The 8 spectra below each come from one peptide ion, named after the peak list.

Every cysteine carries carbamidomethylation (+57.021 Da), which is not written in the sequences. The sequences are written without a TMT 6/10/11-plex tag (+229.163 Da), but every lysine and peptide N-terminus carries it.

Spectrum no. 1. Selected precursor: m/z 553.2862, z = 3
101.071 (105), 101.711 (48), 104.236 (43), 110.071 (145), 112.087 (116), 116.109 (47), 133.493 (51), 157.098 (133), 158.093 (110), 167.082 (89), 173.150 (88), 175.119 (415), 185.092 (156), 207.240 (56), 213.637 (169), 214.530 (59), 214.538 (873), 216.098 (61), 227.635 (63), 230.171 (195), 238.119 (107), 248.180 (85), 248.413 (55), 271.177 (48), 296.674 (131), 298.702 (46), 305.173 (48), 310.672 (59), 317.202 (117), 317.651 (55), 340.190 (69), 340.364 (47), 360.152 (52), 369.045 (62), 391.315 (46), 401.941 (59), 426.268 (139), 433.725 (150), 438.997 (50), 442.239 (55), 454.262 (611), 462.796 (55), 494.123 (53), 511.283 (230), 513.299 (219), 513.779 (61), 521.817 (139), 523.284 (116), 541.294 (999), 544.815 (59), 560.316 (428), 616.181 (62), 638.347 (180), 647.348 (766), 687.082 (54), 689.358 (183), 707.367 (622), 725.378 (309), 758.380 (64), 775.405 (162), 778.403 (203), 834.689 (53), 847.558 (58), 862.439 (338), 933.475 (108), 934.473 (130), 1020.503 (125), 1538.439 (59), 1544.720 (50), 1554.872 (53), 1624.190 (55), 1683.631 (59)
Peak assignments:
541.294  b3
647.348  y6
707.367  b5-H2O
454.262  b2
560.316  y5
175.119  y1
862.439  y8
725.378  b5
513.299  a3
778.403  b6-H2O
230.171  tag ion
638.347  b4
775.405  y7
185.092  int(SP)
110.071  imm. H
426.268  a2
157.098  int(SP-CO)
1020.503  y10
317.202  b1
112.087  imm. R-NH3
523.284  b3-H2O
158.093  y1-NH3
933.475  y9
101.071  imm. Q
167.082  int(SP-H2O)
758.380  y7-NH3
227.635  b2^2+
216.098  int(SQ)
310.672  b4-H2O^2+
360.152  int(SQSG)
271.177  y2-NH3
Candidate peptides:
#1 SHSPSASQSGSQLR (prob. 0.99)
Bond coverage: 10 of 13
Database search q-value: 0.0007
Source protein: LIM domain only protein 7 (LMO7, Q8WWI1)
Location: 1591-1604
Measured neutral mass: 1656.837 Da
Residues the ladder does not order: G10-L13

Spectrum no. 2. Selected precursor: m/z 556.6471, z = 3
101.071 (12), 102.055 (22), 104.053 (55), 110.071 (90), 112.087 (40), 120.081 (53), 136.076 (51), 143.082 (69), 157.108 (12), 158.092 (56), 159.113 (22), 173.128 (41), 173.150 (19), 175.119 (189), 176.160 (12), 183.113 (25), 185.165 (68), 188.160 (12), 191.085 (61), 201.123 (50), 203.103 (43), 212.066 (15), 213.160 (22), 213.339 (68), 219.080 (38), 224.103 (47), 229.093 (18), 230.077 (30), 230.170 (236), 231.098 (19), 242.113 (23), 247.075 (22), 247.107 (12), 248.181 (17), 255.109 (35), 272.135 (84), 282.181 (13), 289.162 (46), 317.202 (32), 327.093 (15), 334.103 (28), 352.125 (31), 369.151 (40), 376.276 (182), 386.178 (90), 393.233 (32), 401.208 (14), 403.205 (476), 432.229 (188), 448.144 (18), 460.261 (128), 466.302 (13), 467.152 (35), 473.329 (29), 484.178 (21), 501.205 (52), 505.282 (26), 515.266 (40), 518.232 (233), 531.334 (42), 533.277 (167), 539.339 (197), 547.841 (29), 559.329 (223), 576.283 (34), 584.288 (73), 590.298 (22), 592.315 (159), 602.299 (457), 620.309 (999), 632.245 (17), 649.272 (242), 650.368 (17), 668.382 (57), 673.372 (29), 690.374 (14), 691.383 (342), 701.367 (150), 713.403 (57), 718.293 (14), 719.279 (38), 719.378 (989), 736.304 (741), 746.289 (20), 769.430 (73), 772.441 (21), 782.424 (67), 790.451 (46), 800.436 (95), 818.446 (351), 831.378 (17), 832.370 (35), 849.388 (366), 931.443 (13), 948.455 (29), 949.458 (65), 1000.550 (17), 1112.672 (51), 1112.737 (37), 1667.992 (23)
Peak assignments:
230.170  tag ion
559.329  b3
539.339  y2
376.276  y1
460.261  b2
800.436  b6
769.430  y4
782.424  b6-H2O
668.382  y3
713.403  b5
136.076  imm. Y
531.334  a3
102.055  imm. E
772.441  a6
650.368  y3-H2O
1000.550  b8
Candidate peptides:
#1 TEVPGSVTEYK (prob. 0.90)
Bond coverage: 8 of 10
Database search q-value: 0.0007
Source protein: Mannose-6-phosphate isomerase (MPI, P34949)
Location: 350-360
Measured neutral mass: 1666.919 Da
Residues the ladder does not order: T1-E2, P4-G5

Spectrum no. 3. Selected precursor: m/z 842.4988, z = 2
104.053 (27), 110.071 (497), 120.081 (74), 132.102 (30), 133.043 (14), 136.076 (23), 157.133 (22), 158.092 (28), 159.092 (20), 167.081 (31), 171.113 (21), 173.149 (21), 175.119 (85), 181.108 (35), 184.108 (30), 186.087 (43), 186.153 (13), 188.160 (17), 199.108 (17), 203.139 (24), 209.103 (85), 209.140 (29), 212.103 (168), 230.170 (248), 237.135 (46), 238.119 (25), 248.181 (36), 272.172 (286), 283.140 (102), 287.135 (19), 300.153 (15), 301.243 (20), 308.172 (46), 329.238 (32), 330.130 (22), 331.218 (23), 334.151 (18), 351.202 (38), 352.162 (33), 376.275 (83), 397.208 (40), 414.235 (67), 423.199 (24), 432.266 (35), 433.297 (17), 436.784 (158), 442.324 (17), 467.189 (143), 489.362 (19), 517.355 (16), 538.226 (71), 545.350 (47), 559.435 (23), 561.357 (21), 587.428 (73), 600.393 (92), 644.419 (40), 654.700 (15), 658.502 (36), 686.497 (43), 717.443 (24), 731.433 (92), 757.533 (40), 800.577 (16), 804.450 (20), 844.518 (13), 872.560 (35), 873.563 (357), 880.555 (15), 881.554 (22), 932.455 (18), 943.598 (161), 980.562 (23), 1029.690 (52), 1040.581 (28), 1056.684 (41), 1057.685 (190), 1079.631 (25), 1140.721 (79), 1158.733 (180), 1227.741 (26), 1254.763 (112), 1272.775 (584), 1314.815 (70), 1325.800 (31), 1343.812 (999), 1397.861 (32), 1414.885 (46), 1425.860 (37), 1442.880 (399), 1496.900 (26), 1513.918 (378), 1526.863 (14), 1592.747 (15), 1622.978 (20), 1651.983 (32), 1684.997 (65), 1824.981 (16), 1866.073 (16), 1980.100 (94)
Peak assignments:
230.170  tag ion
376.275  y1
120.081  imm. F
545.350  b3
644.419  b4
432.266  b2
1040.581  y6
331.218  b1
804.450  b5
489.362  y2
517.355  a3
880.555  y5
133.043  imm. C(cam)
Candidate peptides:
#1 TTIVCPFFIK (prob. 0.90)
Bond coverage: 7 of 9
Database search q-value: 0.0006
Source protein: Epidermal retinol dehydrogenase 2 (SDR16C5, Q8N3Y7)
Location: 218-227
Measured neutral mass: 1682.983 Da
Residues the ladder does not order: P6-F8

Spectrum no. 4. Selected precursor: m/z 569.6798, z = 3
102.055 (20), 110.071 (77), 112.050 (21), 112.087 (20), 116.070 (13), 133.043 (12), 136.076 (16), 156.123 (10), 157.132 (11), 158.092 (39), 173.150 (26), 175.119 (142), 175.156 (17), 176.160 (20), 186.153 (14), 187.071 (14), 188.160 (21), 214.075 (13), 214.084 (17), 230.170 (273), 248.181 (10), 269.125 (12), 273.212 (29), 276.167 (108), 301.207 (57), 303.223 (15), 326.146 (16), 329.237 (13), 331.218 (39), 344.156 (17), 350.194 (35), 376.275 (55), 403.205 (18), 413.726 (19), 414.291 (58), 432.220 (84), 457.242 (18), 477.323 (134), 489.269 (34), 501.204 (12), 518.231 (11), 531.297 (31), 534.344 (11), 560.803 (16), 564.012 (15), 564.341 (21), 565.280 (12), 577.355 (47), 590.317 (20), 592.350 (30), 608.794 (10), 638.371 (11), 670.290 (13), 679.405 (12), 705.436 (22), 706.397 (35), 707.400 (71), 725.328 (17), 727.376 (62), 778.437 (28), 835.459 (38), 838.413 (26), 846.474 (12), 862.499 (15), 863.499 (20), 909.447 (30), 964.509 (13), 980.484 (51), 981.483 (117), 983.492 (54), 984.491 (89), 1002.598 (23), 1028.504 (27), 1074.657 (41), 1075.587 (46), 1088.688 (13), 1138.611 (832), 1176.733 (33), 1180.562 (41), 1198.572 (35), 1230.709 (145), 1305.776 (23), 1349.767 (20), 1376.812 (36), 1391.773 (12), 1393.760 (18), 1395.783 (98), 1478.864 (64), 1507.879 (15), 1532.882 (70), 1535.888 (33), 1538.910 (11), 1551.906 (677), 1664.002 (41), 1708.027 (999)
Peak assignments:
230.170  tag ion
1230.709  b7
477.323  y2
376.275  y1
331.218  b1
1376.812  y8
1176.733  y6
531.297  b3
592.350  y3
1305.776  y7
1002.598  b5
705.436  y4
102.055  imm. E
303.223  a1
Candidate peptides:
#1 TAENKLDTK (prob. 0.90)
Bond coverage: 7 of 8
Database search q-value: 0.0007
Source protein: Deoxycytidylate deaminase (DCTD, P32321)
Location: 70-78
Measured neutral mass: 1706.018 Da
Residues the ladder does not order: N4-K5

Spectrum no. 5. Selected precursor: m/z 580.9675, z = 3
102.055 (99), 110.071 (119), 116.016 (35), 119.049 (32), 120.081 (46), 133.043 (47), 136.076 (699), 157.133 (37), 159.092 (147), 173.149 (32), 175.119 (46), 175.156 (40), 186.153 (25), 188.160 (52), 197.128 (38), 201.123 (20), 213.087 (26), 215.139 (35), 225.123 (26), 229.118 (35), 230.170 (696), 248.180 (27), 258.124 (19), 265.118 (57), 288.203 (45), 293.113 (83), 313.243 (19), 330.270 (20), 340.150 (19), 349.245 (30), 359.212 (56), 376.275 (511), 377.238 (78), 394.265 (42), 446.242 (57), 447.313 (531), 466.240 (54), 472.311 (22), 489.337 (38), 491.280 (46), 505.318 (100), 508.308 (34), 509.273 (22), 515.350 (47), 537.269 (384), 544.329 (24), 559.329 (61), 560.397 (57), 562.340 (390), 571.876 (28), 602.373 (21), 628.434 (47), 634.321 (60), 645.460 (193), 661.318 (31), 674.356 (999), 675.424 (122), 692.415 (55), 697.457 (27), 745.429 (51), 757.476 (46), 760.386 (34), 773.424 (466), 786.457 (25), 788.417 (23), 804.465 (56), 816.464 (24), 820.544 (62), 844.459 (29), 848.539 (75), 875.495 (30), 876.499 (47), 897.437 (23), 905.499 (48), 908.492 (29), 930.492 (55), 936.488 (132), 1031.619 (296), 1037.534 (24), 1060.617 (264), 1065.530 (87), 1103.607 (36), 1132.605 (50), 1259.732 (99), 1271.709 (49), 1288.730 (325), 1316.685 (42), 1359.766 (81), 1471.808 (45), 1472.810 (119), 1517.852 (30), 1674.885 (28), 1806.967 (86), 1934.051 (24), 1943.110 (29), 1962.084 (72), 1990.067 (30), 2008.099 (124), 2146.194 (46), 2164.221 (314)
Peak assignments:
230.170  tag ion
376.275  y1
537.269  b2
505.318  y2
102.055  imm. E
377.238  b1
634.321  b3
133.043  imm. C(cam)
120.081  imm. F
349.245  a1
844.459  b5
816.464  a5
897.437  y5
509.273  a2
Candidate peptides:
#1 FCPPLCTMEK (prob. 0.90)
Bond coverage: 6 of 9
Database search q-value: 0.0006
Source protein: Isobutyryl-CoA dehydrogenase, mitochondrial (ACAD8, Q9UKU7)
Location: 145-154
Measured neutral mass: 1739.881 Da
Residues the ladder does not order: P4-L5, C6-M8

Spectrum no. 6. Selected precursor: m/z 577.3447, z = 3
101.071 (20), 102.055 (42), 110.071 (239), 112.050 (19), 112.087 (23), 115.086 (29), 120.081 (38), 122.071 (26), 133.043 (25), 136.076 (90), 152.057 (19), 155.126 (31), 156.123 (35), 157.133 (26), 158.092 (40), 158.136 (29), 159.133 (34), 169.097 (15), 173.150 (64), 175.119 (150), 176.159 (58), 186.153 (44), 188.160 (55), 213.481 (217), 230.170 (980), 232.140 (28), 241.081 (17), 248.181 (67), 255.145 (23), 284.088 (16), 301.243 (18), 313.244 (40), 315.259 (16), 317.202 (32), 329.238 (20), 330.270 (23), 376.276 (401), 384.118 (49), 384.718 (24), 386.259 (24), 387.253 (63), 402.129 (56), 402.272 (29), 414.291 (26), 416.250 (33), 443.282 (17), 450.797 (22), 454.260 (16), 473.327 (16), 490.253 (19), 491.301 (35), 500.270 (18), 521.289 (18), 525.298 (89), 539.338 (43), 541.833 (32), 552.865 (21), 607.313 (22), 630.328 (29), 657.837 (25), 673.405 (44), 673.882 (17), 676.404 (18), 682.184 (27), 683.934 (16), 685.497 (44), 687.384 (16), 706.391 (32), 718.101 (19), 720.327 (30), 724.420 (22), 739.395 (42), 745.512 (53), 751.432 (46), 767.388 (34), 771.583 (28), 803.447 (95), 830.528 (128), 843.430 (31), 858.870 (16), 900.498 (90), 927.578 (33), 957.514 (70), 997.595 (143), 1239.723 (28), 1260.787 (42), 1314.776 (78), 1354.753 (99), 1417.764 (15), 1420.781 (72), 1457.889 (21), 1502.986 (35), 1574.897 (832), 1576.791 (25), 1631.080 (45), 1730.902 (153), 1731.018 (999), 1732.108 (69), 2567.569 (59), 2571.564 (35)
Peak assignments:
230.170  tag ion
376.276  y1
830.528  b3
1354.753  b9
803.447  y6
900.498  y7
1314.776  y9
957.514  y8
387.253  b2^2+
745.512  a2
491.301  y2
927.578  b4
416.250  b1
706.391  y5
1239.723  b8
Candidate peptides:
#1 WKGPPGSADK (prob. 0.99)
Bond coverage: 7 of 9
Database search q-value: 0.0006
Source protein: Exosome RNA helicase MTR4 (MTREX, P42285)
Location: 34-43
Measured neutral mass: 1729.012 Da
Residues the ladder does not order: G6-A8

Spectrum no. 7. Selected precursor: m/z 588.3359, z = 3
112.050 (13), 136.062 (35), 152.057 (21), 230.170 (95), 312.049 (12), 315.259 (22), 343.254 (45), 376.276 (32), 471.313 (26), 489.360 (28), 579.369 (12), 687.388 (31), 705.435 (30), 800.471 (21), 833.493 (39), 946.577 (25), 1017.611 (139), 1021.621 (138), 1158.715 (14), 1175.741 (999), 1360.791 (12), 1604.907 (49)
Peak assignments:
230.170  tag ion
343.254  b1
376.276  y1
489.360  y2
471.313  b2
315.259  a1
800.471  y5-H2O
Candidate peptides:
#1 LQSTASQVDDLK (prob. 0.90)
Bond coverage: 4 of 11
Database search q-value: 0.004
Source protein: Dynein axonemal heavy chain 17 (DNAH17, Q9UFH2)
Location: 3052-3063
Measured neutral mass: 1761.986 Da
Residues the ladder does not order: S3-D10

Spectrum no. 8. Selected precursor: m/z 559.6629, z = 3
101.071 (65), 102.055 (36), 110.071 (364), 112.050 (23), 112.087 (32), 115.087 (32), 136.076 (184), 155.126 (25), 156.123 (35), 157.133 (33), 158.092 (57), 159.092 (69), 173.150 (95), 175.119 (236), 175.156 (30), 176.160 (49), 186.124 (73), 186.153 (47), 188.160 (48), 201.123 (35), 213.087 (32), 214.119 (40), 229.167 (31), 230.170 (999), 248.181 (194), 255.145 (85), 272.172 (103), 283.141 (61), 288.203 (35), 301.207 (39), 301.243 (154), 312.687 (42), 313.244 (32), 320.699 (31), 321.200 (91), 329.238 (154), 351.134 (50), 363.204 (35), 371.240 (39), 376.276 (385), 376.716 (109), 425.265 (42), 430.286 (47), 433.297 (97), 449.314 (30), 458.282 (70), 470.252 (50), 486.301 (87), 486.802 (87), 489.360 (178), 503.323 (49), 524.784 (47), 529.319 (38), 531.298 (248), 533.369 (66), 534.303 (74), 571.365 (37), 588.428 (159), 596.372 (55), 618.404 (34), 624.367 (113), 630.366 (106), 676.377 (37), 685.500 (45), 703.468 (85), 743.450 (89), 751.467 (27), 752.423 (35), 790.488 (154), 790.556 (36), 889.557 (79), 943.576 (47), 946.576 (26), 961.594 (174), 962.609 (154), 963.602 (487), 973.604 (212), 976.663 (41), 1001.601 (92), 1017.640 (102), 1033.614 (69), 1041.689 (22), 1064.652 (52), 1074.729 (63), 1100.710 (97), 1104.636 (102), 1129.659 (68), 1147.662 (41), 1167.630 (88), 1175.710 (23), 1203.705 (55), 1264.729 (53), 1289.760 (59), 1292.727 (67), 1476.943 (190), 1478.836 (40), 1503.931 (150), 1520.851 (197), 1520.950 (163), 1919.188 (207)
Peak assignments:
230.170  tag ion
531.298  y4-NH3
175.119  y1
973.604  a5
136.076  imm. Y
272.172  y2
1001.601  b5
255.145  y2-NH3
1129.659  b6
1292.727  b7
101.071  imm. Q
158.092  y1-NH3
1264.729  a7
301.207  b1
529.319  b3
676.377  y5
112.087  imm. R-NH3
Candidate peptides:
#1 ALDKDQYLPR (prob. 0.90)
Bond coverage: 7 of 9
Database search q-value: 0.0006
Source protein: E3 ubiquitin-protein ligase RNF213 (RNF213, Q63HN8)
Location: 1498-1507
Measured neutral mass: 1675.967 Da
Residues the ladder does not order: L2-D3, K4-D5

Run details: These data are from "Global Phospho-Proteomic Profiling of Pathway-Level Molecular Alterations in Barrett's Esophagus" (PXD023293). Origin (species): Homo sapiens. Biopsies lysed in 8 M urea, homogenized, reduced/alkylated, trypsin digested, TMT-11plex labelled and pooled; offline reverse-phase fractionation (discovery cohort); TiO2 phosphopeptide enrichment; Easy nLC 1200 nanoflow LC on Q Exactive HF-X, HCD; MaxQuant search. The proteins had been digested by trypsin. Which instrument? Q Exactive HF-X. Fragment m/z values are singly charged equivalents where a charge could be assigned, and as recorded otherwise.